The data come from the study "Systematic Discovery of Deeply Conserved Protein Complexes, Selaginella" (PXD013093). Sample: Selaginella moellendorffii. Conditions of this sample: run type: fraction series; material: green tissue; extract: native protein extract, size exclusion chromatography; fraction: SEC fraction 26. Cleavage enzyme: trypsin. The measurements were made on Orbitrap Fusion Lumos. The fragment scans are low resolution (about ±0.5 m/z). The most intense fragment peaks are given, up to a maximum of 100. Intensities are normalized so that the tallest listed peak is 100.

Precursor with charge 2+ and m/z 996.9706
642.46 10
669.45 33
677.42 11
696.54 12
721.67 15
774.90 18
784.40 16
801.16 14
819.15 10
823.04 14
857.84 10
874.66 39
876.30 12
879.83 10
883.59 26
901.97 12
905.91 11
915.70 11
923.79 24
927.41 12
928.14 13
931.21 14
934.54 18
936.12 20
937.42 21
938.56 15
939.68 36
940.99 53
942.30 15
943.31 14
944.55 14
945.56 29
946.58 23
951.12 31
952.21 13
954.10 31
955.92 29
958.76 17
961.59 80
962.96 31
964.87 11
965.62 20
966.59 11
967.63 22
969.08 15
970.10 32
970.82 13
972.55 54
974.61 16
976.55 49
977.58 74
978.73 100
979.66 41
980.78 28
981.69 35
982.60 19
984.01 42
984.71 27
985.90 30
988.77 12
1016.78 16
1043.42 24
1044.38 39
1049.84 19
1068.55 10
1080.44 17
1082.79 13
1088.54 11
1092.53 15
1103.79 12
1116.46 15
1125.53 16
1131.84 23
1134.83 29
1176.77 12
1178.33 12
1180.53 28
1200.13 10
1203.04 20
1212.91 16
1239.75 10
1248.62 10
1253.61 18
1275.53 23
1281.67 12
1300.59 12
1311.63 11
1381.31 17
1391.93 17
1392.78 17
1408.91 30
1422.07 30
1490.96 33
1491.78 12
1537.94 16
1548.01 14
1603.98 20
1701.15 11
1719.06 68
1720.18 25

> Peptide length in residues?
Its length is 17 residues.

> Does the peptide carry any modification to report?
No, nothing to report.

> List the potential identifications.
IDQVEGGYDHNYVLDQK (99%)

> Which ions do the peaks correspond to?
977.58 = b9, 1719.06 = b15, 1490.96 = b13, 1408.91 = y12, 1720.18 = b15 13C, 1131.84 = y9, 1603.98 = b14, 1391.93 = b12 or y12-NH3, 1537.94 = y13, 1016.78 = y8, 1491.78 = b13 13C, 819.15 = y14++, 642.46 = b6, 879.83 = y7

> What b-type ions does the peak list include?
b6, b9, b13, b14 and b15.

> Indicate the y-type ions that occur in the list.
y7, y8, y9, y12, y13 and y14.

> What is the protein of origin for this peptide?
Aldose 1-epimerase (SELMODRAFT_230384, D8R045), residues 241 to 257 (shared; other genes: 1).

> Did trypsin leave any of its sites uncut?
None.